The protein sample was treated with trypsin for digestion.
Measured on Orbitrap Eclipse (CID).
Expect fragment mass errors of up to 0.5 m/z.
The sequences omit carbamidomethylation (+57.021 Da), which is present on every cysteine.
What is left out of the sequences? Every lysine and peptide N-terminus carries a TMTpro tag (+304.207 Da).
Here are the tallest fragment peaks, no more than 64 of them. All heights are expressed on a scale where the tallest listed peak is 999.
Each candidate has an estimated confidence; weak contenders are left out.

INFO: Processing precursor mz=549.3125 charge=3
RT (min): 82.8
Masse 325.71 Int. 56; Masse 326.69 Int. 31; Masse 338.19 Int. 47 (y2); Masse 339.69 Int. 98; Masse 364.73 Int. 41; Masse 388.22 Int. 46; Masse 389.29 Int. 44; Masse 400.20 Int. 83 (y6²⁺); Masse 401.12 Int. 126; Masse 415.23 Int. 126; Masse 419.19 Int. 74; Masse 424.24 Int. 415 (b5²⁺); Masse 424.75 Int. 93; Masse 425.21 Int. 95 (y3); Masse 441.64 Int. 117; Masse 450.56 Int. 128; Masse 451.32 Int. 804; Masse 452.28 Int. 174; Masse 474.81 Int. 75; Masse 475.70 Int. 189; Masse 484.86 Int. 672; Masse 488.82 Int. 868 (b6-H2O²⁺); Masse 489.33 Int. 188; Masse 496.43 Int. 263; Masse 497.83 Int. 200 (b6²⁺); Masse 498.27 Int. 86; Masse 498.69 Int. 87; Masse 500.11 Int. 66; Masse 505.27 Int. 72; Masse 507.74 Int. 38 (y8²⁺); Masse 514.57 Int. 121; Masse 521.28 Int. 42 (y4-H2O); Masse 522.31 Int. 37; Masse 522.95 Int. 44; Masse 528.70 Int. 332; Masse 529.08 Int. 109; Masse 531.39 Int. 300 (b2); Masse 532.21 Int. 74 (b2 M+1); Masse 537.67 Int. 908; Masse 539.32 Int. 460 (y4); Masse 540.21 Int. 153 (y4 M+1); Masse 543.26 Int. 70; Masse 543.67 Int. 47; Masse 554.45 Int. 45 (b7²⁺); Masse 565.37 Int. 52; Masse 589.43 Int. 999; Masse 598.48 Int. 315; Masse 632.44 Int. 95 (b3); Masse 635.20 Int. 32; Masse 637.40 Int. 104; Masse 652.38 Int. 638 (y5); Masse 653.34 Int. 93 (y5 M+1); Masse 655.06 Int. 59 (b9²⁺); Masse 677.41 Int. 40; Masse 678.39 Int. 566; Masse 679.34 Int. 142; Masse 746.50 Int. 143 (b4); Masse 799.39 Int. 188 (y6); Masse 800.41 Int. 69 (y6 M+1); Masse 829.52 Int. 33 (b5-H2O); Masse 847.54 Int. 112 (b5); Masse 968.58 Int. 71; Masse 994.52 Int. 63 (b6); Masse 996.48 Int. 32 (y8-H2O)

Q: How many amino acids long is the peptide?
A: 11 residues in total.

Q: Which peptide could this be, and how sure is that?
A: ILTNTFINSYR
Probability: 99%

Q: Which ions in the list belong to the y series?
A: y2, y3, y4, y5, y6 and y8.

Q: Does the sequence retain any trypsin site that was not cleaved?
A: No missed cleavages.